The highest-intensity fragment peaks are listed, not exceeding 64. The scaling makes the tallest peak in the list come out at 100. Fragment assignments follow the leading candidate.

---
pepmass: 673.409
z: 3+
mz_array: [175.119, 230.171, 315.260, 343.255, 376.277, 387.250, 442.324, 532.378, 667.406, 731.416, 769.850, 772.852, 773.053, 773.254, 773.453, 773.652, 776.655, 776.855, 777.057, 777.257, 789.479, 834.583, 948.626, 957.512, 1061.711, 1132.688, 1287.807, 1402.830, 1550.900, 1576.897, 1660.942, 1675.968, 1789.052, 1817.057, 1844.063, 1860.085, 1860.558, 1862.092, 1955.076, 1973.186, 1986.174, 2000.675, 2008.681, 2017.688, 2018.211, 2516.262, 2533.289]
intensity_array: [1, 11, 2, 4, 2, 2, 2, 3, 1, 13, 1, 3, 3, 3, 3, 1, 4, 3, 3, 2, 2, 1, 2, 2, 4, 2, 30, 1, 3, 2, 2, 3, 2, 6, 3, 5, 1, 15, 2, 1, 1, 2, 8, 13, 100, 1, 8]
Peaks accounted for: 230.171 -> cleaved tag; 315.260 -> a1+; 343.255 -> b1+; 376.277 -> y1+; 442.324 -> b2+; 667.406 -> p-H2O+++; 731.416 -> b5+; 834.583 -> y3+; 948.626 -> y4+; 957.512 -> b7+; 1061.711 -> y5+; 1287.807 -> y7+; 1402.830 -> y8+; 1576.897 -> y10+; 1675.968 -> y11+; 2018.211 -> p+
Sequences that fit:
* (tmt)-LVSSDPEINTK(tmt)K(tmt) 0.99
Mods: a TMT 6/10/11-plex tag on the N-terminus, a TMT 6/10/11-plex tag on K11 and a TMT 6/10/11-plex tag on K12 | Monoisotopic mass: 2017.2028 Da | Share of listed intensity explained: 62% | Bond coverage: 8 of 11 | Protein match: Nuclear migration protein nudC (NUDC, Q9Y266) | Position in protein: 257-268 | Protein's organism: Homo sapiens

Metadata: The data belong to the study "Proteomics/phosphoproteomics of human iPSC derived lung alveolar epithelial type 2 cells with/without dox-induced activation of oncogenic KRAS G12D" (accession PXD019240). Sample organism: Homo sapiens. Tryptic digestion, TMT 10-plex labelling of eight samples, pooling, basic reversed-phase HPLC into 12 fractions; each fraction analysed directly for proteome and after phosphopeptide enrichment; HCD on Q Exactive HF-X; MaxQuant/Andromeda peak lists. Experimental condition: strain: iPSC line with NKX2-1 GFP and SFTPC tdTomato reporters; material: iPSC-derived alveolar epithelial type 2 cells; genotype: doxycycline-inducible KRAS G12D in AAVS1; extract: whole proteome; tmt mix: doxycycline vs vehicle. Cleavage enzyme: trypsin. For these measurements the instrument was Q Exactive HF-X. Fragment peaks have been charge-reduced to 1+ wherever their charge could be determined.